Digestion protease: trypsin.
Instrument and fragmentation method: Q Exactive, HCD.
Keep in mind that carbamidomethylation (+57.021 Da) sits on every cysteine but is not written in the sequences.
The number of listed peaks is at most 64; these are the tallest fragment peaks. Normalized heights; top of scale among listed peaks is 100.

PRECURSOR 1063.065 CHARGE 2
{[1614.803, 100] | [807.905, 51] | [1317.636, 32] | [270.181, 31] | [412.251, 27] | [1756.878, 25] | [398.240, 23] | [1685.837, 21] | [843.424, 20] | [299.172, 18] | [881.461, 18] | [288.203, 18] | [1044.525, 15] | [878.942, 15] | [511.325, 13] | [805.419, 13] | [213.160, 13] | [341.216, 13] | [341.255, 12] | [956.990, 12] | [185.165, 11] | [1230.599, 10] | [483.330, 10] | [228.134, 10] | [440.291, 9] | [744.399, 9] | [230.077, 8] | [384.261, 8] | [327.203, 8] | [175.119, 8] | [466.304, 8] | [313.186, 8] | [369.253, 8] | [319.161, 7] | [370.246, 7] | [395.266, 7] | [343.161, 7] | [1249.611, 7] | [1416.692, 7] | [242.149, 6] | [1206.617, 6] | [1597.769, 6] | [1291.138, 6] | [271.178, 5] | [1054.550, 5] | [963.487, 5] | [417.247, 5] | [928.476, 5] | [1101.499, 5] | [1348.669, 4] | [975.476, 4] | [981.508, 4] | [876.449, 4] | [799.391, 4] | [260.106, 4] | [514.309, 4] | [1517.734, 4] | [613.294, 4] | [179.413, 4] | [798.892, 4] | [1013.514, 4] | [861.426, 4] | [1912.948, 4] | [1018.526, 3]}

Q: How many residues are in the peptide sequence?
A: Its length is 19 residues.

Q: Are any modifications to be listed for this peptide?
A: None to report.

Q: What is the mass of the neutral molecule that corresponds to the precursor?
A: With 1.00728 as the proton mass, (m/z − 1.00728) × 2 = 2124.115 Da.

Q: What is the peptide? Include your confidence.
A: VIGVAAPTVSWYHNNVELR (0.99)

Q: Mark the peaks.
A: y1 = 175.119 | y2 = 288.203 | y3 = 417.247 | y6 = 744.399 | y7 = 881.461 | y8 = 1044.525 | y9 = 1230.599 | y10 = 1317.636 | y11 = 1416.692 | y12 = 1517.734 | y13 = 1614.803 | y13^2+ = 807.905 | y14 = 1685.837 | y14^2+ = 843.424 | y15 = 1756.878 | y15^2+ = 878.942 | y16^2+ = 928.476 | y17 = 1912.948 | y17^2+ = 956.990 | b2 = 213.160 | b3 = 270.181 | b4 = 369.253 | b5 = 440.291 | b6 = 511.325 | b15^2+ = 805.419 | y2-NH3 = 271.178 | y13-NH3 = 1597.769 | y13-H2O^2+ = 798.892 | y13-NH3^2+ = 799.391 | a2 = 185.165 | a4 = 341.255 | a6 = 483.330 | p-NH3^2+ = 1054.550 | int(GVA) = 228.134 | int(VAA) = 242.149 | int(GVAA) = 299.172 | int(IGVA) = 341.216 | int(NVE) = 343.161